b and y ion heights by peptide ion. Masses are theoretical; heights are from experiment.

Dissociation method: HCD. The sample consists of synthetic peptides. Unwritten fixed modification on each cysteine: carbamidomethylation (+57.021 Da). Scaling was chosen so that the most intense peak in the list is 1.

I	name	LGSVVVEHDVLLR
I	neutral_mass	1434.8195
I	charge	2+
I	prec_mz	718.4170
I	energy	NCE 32
# M/Z  rel. int.  ion
171.113  0.100  b2
175.119  0.150  y1
258.145  0.300  b3
288.203  0.050  y2
357.213  0.210  b4
376.724  0.090  y6++
401.287  0.080  y3
441.246  0.060  y7++
456.282  0.140  b5
490.780  0.170  y8++
500.355  0.260  y4
540.314  0.310  y9++
555.350  0.020  b6
589.848  0.110  y10++
615.382  0.200  y5
633.364  0.150  y11++
661.875  0.200  y12++
684.393  0.010  b7
752.441  0.520  y6
821.452  0.030  b8
881.484  0.770  y7
936.479  0.050  b9
980.552  1.000  y8
1035.547  0.030  b10
1079.621  0.580  y9
1148.631  0.030  b11
1178.689  0.050  y10
1261.715  0.010  b12
1265.721  0.030  y11
1322.743  0.030  y12
//

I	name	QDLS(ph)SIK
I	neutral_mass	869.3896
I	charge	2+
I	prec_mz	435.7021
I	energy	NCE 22
# M/Z  rel. int.  ion
147.113  0.550  y1
244.093  0.250  b2
260.197  0.340  y2
314.159  0.340  y5++
357.177  0.100  b3
514.227  1.000  y4
627.311  0.520  y5
742.338  0.220  y6
//

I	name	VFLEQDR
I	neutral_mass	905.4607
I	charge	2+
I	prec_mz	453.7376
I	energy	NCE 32
# M/Z  rel. int.  ion
175.119  0.140  y1
247.144  0.180  b2
290.146  0.020  y2
330.669  0.010  y5++
418.204  0.160  y3
547.247  0.370  y4
660.331  1.000  y5
807.400  0.330  y6
//

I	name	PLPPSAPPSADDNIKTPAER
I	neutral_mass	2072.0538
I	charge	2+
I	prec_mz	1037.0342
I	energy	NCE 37
# M/Z  rel. int.  ion
175.119  0.210  y1
211.144  0.160  b2
472.251  0.220  y4
573.299  0.150  y5
701.394  0.110  y6
707.352  0.180  y13++
755.878  1.000  y14++
883.439  0.120  y17++
928.521  0.330  y8
931.966  0.810  y18++
1043.548  0.230  y9
1316.644  0.160  y12
1413.697  0.450  y13
1510.750  0.650  y14
1668.819  0.150  y16
1765.871  0.100  y17
//

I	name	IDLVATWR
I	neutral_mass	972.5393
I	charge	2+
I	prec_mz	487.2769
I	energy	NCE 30
# M/Z  rel. int.  ion
175.119  0.070  y1
229.118  0.450  b2
342.202  0.240  b3
361.198  0.050  y2
441.271  0.020  b4
462.246  0.170  y3
533.283  1.000  y4
632.352  0.620  y5
745.436  0.650  y6
860.462  0.580  y7
//

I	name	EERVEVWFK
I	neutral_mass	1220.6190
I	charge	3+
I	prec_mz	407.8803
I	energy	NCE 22
# M/Z  rel. int.  ion
147.113  0.130  y1
240.634  0.130  y3++
290.168  0.140  y4++
294.181  0.390  y2
322.156  0.010  b5++
415.194  0.020  b3
480.261  1.000  y3
482.274  0.130  y7++
514.262  0.010  b4
546.795  0.090  y8++
579.329  0.500  y4
643.305  0.050  b5
708.372  0.120  y5
742.373  0.020  b6
//

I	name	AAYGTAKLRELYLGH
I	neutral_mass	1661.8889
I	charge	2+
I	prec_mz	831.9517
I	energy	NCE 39
# M/Z  rel. int.  ion
143.081  0.060  b2
156.077  1.000  y1
213.098  0.550  y2
306.145  0.030  b3
326.182  0.100  y3
363.166  0.030  b4
464.214  0.020  b5
489.246  0.040  y4
531.291  0.020  b10++
602.330  0.010  y5
663.346  0.010  b7
679.383  0.010  y12++
776.430  0.020  b8
887.473  0.030  y7
932.531  0.040  b9
1000.557  0.060  y8
1061.574  0.040  b10
1128.652  0.070  y9
1174.658  0.040  b11
1199.690  0.060  y10
1300.737  0.040  y11
1337.721  0.070  b12
1357.759  0.100  y12
1450.805  0.020  b13
1507.827  0.050  b14
1520.822  0.020  y13
//

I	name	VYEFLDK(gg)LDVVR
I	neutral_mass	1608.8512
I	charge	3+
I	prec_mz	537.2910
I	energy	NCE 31
# M/Z  rel. int.  ion
175.119  0.290  y1
263.139  0.520  b2
274.187  0.270  y2
373.256  0.350  y3
392.182  0.140  b3
422.256  0.260  y6++
479.769  0.220  y7++
488.283  1.000  y4
536.311  0.330  y8++
601.367  0.850  y5
609.846  0.430  y9++
652.334  0.050  b5
674.367  0.300  y10++
755.899  0.370  y11++
843.505  0.260  y6
958.532  0.700  y7
1071.616  0.340  y8
1218.684  0.120  y9
//

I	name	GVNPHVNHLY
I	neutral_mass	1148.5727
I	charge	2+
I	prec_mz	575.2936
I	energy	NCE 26
# M/Z  rel. int.  ion
136.074  0.080  Y immonium
157.097  0.240  b2
182.081  0.110  y1
271.140  0.330  b3
295.165  0.260  y2
368.193  0.030  b4
391.701  0.300  y6++
428.215  0.940  b8++
432.224  0.080  y3
440.227  0.630  y7++
484.757  1.000  b9++
497.249  0.580  y8++
505.252  0.080  b5
546.267  0.120  y4
546.783  0.050  y9++
604.320  0.090  b6
645.336  0.130  y5
718.363  0.090  b7
782.394  0.140  y6
855.422  0.670  b8
879.447  0.920  y7
993.490  0.150  y8
//

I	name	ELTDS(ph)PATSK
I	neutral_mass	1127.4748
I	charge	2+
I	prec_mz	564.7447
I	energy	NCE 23
# M/Z  rel. int.  ion
147.113  0.150  y1
234.145  0.560  y2
243.134  0.430  b2
335.193  0.350  y3
344.182  0.090  b3
393.157  0.050  y7++
443.681  0.640  y8++
500.223  0.110  y9++
503.282  0.530  y5
670.281  0.320  y6
785.308  0.560  y7
886.355  1.000  y8
//

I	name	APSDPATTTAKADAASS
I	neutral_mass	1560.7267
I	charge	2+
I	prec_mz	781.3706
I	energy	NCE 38
# M/Z  rel. int.  ion
106.050  0.070  y1
169.097  0.980  b2
193.082  0.300  y2
256.129  0.360  b3
264.119  0.030  y3
371.156  1.000  b4
468.209  0.220  b5
512.251  0.030  y11++
539.246  0.090  b6
547.770  0.020  y12++
556.783  0.050  b12++
596.296  0.050  y13++
614.296  0.060  b13++
640.294  0.120  b7
649.315  0.240  y7
685.333  0.020  b15++
720.352  0.120  y8
741.341  0.030  b8
821.400  0.100  y9
842.389  0.050  b9
913.426  0.050  b10
922.448  0.110  y10
1023.495  0.100  y11
1041.521  0.030  b11
1094.532  0.080  y12
1112.558  0.020  b12
1191.585  0.220  y13
1227.585  0.030  b13
1306.612  0.020  y14
1393.644  0.020  y15
//

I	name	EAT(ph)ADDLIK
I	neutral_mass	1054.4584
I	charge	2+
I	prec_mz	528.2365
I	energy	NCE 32
# M/Z  rel. int.  ion
147.113  0.590  y1
201.087  0.080  b2
260.197  0.270  y2
337.690  0.040  y6++
373.281  0.160  y3
382.101  0.020  b3
488.308  0.230  y4
603.335  1.000  y5
674.372  0.690  y6
855.386  0.020  y7
926.423  0.010  y8
//